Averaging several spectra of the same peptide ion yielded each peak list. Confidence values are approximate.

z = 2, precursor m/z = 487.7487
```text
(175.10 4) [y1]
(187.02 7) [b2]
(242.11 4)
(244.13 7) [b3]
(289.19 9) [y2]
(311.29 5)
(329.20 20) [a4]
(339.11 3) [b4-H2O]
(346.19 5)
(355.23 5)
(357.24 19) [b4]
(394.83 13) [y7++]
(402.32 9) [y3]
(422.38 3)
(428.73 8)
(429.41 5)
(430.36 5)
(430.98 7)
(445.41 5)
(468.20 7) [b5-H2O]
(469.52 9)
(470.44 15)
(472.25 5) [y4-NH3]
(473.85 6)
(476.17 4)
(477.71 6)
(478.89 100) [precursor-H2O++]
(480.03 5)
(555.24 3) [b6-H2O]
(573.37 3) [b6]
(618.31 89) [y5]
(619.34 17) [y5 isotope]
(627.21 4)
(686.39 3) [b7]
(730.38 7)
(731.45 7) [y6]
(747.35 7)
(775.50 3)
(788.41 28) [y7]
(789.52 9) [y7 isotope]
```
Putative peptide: GEGIESINR (99%)
Molecular formula: C39H67N13O16 | Calculated mass: 973.4829 Da | Intensity explained: 76%

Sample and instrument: Sampled organism(s): Plasmodium falciparum. Spectra were acquired by CID fragmentation. Fragment tolerance: 0.5 m/z.